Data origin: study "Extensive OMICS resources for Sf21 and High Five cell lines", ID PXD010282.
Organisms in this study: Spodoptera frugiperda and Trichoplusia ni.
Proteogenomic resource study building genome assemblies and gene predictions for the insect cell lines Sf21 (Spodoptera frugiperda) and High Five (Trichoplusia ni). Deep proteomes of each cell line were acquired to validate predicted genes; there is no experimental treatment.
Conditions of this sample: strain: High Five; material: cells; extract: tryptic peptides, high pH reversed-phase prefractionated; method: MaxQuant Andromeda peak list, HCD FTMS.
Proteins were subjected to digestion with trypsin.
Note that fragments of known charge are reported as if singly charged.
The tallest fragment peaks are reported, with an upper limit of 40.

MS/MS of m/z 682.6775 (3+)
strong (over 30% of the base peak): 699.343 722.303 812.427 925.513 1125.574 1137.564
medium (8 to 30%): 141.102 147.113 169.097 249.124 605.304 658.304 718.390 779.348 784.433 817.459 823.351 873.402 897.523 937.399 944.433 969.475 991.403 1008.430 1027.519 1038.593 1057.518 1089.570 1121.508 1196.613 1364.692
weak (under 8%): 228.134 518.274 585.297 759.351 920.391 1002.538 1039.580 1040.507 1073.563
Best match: RIEN(deam)ANILIANTPM(ox)DTDK (0.45); RLEN(deam)ANILIANTPM(ox)DTDK (0.45); RIENAN(deam)ILIANTPM(ox)DTDK (0.05)
Precursor neutral mass: 2045.011 Da
Assigned peaks for the first candidate: y1 (147.113), y6 (722.303), y7 (823.351), y8 (937.399), y9 (1008.430), y10 (1121.508), b5 (585.297), b6 (699.343), b7 (812.427), b8 (925.513), b9 (1038.593), y6-CH4SO (658.304), y7-CH4SO (759.351), y9-CH4SO (944.433), y9-NH3 (991.403), y10-CH4SO (1057.518), b4-NH3 2+ (249.124), a7 (784.433), internal-NI (228.134)